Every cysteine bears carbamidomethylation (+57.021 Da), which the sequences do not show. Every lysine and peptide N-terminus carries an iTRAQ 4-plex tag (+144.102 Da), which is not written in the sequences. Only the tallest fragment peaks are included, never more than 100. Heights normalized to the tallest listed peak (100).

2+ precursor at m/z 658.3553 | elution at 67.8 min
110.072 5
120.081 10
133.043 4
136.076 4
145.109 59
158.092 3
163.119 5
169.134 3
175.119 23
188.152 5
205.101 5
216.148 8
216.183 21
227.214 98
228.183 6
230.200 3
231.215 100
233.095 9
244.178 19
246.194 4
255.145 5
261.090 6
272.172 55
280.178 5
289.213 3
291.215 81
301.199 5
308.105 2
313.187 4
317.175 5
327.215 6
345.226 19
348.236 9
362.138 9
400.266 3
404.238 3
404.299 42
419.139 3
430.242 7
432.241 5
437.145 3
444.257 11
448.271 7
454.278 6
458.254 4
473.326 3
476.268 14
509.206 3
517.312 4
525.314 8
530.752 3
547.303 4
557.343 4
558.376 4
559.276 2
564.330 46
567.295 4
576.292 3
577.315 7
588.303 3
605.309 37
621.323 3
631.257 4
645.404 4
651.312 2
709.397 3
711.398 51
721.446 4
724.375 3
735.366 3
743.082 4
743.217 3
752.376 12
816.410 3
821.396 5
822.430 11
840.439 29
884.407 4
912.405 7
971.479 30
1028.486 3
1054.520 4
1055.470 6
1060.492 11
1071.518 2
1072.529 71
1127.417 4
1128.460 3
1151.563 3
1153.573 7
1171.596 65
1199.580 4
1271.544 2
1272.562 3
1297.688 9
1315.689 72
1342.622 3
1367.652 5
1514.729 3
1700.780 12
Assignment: VTMEFCLK (prob. 0.99)
Modifications: only the fixed ones; Error: +3.1 ppm; Backbone bonds with an ion: 7 of 7; Measured neutral mass: 1314.696 Da; Stretches of unproven order: none
Fragment ions: {"120.081": "Imm-F", "133.043": "Imm-C(cam)", "145.109": "intact tag", "216.183": "a1", "244.178": "b1", "291.215": "y1", "327.215": "b2-H2O", "345.226": "b2", "362.138": "int. TME", "404.299": "y2", "448.271": "a3", "458.254": "b3-H2O", "476.268": "b3", "509.206": "int. TMEF", "547.303": "y3-NH3", "564.330": "y3", "577.315": "a4", "605.309": "b4", "711.398": "y4", "752.376": "b5", "822.430": "y5-H2O", "840.439": "y5", "912.405": "b6", "971.479": "y6", "1054.520": "y7-H2O", "1072.529": "y7"}

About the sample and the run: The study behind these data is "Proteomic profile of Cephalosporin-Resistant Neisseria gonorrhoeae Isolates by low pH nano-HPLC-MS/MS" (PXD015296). Sample source (organism): Neisseria gonorrhoeae. Sample conditions: material: cells; medium: GC agar; time: 20 h growth; extract: whole-cell lysate, tryptic peptides; itraq channels: reference strain ATCC 49226 (114) and three cephalosporin-resistant clinical isolates (115, 116, 117). Proteolysis was carried out with trypsin. For these measurements the instrument was Q Exactive.